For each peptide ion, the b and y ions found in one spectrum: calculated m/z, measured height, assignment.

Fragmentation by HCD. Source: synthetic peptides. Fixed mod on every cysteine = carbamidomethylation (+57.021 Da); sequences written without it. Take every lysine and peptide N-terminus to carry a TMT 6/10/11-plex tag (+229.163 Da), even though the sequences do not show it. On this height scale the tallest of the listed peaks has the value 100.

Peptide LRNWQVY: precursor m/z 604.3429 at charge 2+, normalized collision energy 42
(182.08 40) [y1]
(281.15 11) [y2]
(343.25 18) [b1]
(400.24 33) [b4++]
(464.27 100) [b5++]
(499.36 12) [b2]
(513.81 8) [b6++]
(613.40 13) [b3]
(799.48 22) [b4]
(865.43 4) [y6]
(927.54 20) [b5]

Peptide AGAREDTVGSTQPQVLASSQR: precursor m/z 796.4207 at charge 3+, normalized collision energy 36
(175.12 11) [y1]
(293.19 3) [b4++]
(301.21 3) [b1]
(303.18 2) [y2]
(357.71 2) [b5++]
(390.21 2) [y3]
(415.22 51) [b6++]
(429.27 2) [b3]
(465.75 6) [b7++]
(477.24 10) [y4]
(493.27 13) [y9++]
(515.28 4) [b8++]
(543.79 6) [b9++]
(548.28 24) [y5]
(587.31 9) [b10++]
(637.83 15) [b11++]
(661.36 30) [y6]
(679.85 9) [y13++]
(701.86 60) [b12++]
(750.39 5) [b13++]
(760.43 24) [y7]
(814.42 24) [b14++]
(829.44 7) [b6]
(863.95 13) [b15++]
(888.49 12) [y8]
(920.49 5) [b16++]
(930.48 1) [b7]
(956.01 3) [b17++]
(985.54 100) [y9]
(999.53 1) [b18++]
(1029.55 3) [b8]
(1044.03 3) [y20++]
(1086.57 3) [b9]
(1107.07 6) [b20++]
(1113.60 8) [y10]
(1173.61 3) [b10]
(1214.65 4) [y11]
(1274.65 7) [b11]
(1301.68 3) [y12]
(1358.70 10) [y13]
(1402.71 13) [b12]
(1457.77 3) [y14]
(1558.82 10) [y15]

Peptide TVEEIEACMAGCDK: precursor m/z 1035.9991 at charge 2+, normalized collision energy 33
(331.22 47) [b1]
(376.28 100) [y1]
(430.29 27) [b2]
(491.30 12) [y2]
(559.33 49) [b3]
(651.33 13) [y3]
(688.37 81) [b4]
(708.35 42) [y4]
(779.39 27) [y5]
(801.46 32) [b5]
(910.43 22) [y6]
(930.50 57) [b6]
(1001.54 29) [b7]
(1070.46 31) [y7]
(1141.50 40) [y8]
(1161.57 27) [b8]
(1270.54 35) [y9]
(1292.61 17) [b9]
(1363.64 17) [b10]
(1383.63 16) [y10]
(1420.66 4) [b11]
(1512.67 13) [y11]
(1641.71 10) [y12]
(1695.72 13) [b13]
(1740.78 4) [y13]

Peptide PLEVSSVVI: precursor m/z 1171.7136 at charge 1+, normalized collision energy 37
(231.17 12) [y2]
(440.31 41) [b2]
(569.35 100) [b3]
(668.42 37) [b4]
(755.45 31) [b5]
(842.48 35) [b6]
(1040.62 17) [b8]

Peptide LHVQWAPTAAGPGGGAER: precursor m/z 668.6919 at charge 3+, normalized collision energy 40
(175.12 36) [y1]
(240.66 12) [b2++]
(290.19 9) [b3++]
(304.16 2) [y2]
(322.16 7) [y7++]
(343.25 37) [b1]
(350.67 2) [y8++]
(354.22 52) [b4++]
(432.22 4) [y4]
(447.26 14) [b5++]
(480.31 100) [b2]
(482.78 28) [b6++]
(489.24 6) [y5]
(531.31 3) [b7++]
(546.26 14) [y6]
(579.38 61) [b3]
(617.35 1) [b9++]
(643.32 30) [y7]
(700.34 43) [y8]
(707.44 60) [b4]
(771.37 32) [y9]
(842.41 25) [y10]
(893.52 14) [b5]
(943.46 19) [y11]
(964.56 12) [b6]
(1040.51 62) [y12]
(1111.55 7) [y13]
(1162.66 2) [b8]
(1297.63 3) [y14]

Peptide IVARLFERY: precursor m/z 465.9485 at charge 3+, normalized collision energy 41
(182.08 11) [y1]
(335.23 39) [b4++]
(338.18 26) [y2]
(343.25 100) [b1]
(391.78 7) [b5++]
(442.32 96) [b2]
(465.31 18) [b6++]
(467.22 21) [y3]
(513.36 45) [b3]
(527.30 11) [y8++]
(529.83 29) [b7++]
(614.29 51) [y4]
(727.38 38) [y5]

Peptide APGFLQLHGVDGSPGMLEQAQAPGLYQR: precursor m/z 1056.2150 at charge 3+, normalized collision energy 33
(175.12 27) [y1]
(301.21 51) [b1]
(303.18 10) [y2]
(466.24 14) [y3]
(547.32 38) [b8++]
(575.83 85) [b9++]
(602.35 32) [b4]
(625.37 51) [b10++]
(682.88 78) [b11++]
(711.39 31) [b12++]
(715.43 30) [b5]
(733.40 100) [y6]
(754.91 43) [b13++]
(804.44 48) [y7]
(829.92 19) [y15++]
(831.94 20) [b15++]
(843.49 59) [b6]
(897.46 35) [b16++]
(932.49 23) [y8]
(954.01 23) [b17++]
(956.58 63) [b7]
(1003.53 37) [y9]
(1018.53 19) [b18++]
(1082.56 14) [b19++]
(1093.64 25) [b8]
(1182.10 15) [b21++]
(1217.62 14) [b22++]
(1260.63 29) [y11]
(1373.72 16) [y12]
(1658.83 24) [y15]

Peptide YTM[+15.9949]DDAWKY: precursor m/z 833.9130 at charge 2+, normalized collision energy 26
(393.23 17) [b1]
(539.34 17) [y2]
(725.42 17) [y3]
(743.38 83) [b8++]
(756.34 33) [b4]
(796.46 100) [y4]
(871.37 50) [b5]
(911.48 67) [y5]
(1274.59 17) [y8]

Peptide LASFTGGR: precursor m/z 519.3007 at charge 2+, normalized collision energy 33
(175.12 77) [y1]
(232.14 4) [y2]
(289.16 8) [y3]
(343.25 73) [b1]
(390.21 7) [y4]
(414.29 64) [b2]
(501.32 41) [b3]
(537.28 16) [y5]
(624.31 31) [y6]
(648.39 46) [b4]
(695.35 100) [y7]
(749.44 41) [b5]
(806.46 35) [b6]
(863.48 35) [b7]

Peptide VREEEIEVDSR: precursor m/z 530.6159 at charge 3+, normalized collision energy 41
(175.12 13) [y1]
(243.17 4) [b2++]
(262.15 100) [y2]
(307.69 2) [b3++]
(329.24 3) [b1]
(372.22 7) [b4++]
(377.18 4) [y3]
(436.74 22) [b5++]
(476.25 6) [y4]
(493.28 8) [b6++]
(557.80 30) [b7++]
(605.29 10) [y5]
(607.33 5) [b8++]
(664.85 21) [b9++]
(708.36 2) [b10++]
(718.37 8) [y6]
(743.42 1) [b4]
(847.42 2) [y7]
(872.47 6) [b5]
(976.46 1) [y8]
(985.55 2) [b6]
(1105.50 1) [y9]
(1114.59 4) [b7]